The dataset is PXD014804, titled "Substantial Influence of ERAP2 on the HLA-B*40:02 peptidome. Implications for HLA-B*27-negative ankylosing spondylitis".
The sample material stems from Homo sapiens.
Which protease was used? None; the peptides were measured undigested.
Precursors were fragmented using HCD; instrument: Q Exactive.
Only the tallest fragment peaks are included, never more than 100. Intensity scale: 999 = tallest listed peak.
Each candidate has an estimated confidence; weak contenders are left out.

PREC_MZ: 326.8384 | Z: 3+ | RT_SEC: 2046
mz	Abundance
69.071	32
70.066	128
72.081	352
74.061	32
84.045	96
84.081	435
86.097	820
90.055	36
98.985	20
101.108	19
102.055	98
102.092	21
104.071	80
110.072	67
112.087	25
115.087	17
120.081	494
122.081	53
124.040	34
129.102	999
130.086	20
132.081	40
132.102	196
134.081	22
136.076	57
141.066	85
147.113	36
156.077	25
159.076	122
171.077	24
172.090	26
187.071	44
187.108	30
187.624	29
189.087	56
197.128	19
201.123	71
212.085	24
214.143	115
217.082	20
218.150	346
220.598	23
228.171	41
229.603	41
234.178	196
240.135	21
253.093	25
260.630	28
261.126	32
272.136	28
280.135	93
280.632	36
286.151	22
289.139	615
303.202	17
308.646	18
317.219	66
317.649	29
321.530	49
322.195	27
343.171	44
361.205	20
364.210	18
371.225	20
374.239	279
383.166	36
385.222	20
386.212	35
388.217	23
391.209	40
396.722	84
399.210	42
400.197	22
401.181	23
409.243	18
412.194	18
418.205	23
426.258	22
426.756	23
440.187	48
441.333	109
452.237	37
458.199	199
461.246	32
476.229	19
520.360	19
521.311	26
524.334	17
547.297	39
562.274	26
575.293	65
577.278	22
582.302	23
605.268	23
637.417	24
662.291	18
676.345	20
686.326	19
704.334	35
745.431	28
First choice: GERDFGVKA
Conf.: 99%
Modified residues: none; Theoretical neutral mass: 977.4930 Da; Explained intensity: 38%; Cleavages seen: 8 of 8; Source protein: Adenosine deaminase (ADA, P00813); Position in protein: 140-148; Species: Homo sapiens; Measured neutral mass: 977.493 Da; Order not fixed by the main ion series: none
Ion assignments: imm. F at 120.081 | imm. K-NH3 at 84.081 | imm. V at 72.081 | y2 at 218.150 | y4 at 374.239 | b4 at 458.199 | a2 at 159.076 | imm. E at 102.055 | imm. E-H2O at 84.045 | y7^2+ at 396.722 | y2-NH3 at 201.123 | y3 at 317.219 | b4-H2O at 440.187 | b2 at 187.071 | b3 at 343.171 | b4^2+ at 229.603 | y8-H2O^2+ at 452.237 | internal ERD-H2O at 383.166 | y1 at 90.055 | y8^2+ at 461.246 | y4^2+ at 187.624 | b3^2+ at 172.090 | y5 at 521.311 | imm. R-NH3 at 112.087 | b5 at 605.268 | b4-H2O^2+ at 220.598 | internal ERD at 401.181 | internal RDFG at 476.229 | imm. K at 101.108 | b6 at 662.291